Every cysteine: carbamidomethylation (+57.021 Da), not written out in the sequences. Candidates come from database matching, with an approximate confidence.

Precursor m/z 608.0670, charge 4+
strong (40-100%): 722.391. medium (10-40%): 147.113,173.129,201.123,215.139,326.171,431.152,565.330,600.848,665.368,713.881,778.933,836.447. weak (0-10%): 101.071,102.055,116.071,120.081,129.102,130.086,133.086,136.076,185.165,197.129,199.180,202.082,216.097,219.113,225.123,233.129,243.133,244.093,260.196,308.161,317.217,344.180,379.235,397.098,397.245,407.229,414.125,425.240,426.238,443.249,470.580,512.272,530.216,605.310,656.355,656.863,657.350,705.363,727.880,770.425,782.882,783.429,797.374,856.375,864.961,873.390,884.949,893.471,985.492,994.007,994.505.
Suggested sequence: ELTVSNNDINEAGVRVLCQGLK [0.99]
Modified residues: only the fixed ones
Matched intensity: 77%
Protein match: Ribonuclease inhibitor (RNH1, P13489)
Location: 174-195
Precursor neutral mass: 2428.239 Da
Order not shown by the fragments: E1-L2, S5-N6, G13-L17, C18-Q19
Matched peaks:
y1	147.113
y2	260.196
y3	317.217
y5	605.310
y10 2+	565.330
y11 2+	600.848
y12 2+	665.368
y13 2+	722.391
y14 2+	778.933
y15 2+	836.447
y16 2+	893.471
y18 2+	994.007
b2	243.133
b3	344.180
b4	443.249
b8	873.390
y1-H2O	129.102
y1-NH3	130.086
y12-H2O 2+	656.355
y12-NH3 2+	656.863
y13-NH3 2+	713.881
y14-NH3 2+	770.425
y16-NH3 2+	884.949
y18-NH3 2+	985.492
b2-H2O	225.123
b3-H2O	326.171
b4-H2O	425.240
b5-H2O	512.272
b8-NH3	856.375
a1	102.055
a2	215.139
internal TV-CO	173.129
internal TV	201.123
internal SN	202.082
internal NE-CO	216.097
internal NE	244.093
internal SNND	431.152
imm(Q)	101.071
y18 2+ isotope	994.505

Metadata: The sample originates from Homo sapiens. Enzymatic digestion was performed using trypsin. For these spectra the fragmentation method was HCD.